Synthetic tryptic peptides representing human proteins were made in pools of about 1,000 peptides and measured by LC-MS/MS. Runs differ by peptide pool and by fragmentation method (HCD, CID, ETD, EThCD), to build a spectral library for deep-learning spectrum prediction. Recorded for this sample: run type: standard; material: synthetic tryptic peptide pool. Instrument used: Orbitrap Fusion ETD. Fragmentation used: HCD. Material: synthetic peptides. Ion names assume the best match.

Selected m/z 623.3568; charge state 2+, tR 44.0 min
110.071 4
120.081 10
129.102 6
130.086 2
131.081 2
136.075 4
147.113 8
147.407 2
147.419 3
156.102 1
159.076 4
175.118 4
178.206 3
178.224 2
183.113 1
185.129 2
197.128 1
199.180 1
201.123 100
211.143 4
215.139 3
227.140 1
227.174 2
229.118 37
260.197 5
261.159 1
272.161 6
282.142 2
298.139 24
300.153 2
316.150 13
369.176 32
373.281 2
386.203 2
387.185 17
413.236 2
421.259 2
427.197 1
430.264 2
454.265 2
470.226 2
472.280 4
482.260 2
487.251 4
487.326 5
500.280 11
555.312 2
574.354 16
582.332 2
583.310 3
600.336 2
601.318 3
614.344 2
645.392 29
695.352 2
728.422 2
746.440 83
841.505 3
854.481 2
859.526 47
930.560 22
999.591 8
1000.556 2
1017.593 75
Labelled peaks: y1-H2O (129.102) | y1-NH3 (130.086) | int(SA-CO) (131.081) | y1 (147.113) | int(SA) (159.076) | int(AL) (185.129) | int(LT-H2O) (197.128) | int(LL-CO) (199.180) | a2 (201.123) | int(LT) (215.139) | int(LL) (227.174) | b2 (229.118) | y2 (260.197) | int(ISA) (272.161) | b3-H2O (298.139) | b3 (316.150) | b4-H2O (369.176) | y3 (373.281) | int(ASNL) (386.203) | b4 (387.185) | y8-H2O 2+ (421.259) | y8 2+ (430.264) | b5-H2O (482.260) | y4 (487.326) | y5 (574.354) | b6-H2O (583.310) | b6 (601.318) | precursor-H2O 2+ (614.344) | y6 (645.392) | y7 (746.440) | y8 (859.526) | y9 (930.560) | y10-H2O (999.591) | y10 (1017.593)
Rank 1: DISALTASNLLK, 0.99
Modified residues: none; Formula: C54H96N14O19; Monoisotopic mass: 1244.6976 Da; Bonds covered: 10 of 11; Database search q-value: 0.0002; Specificity: one end was not made by the enzyme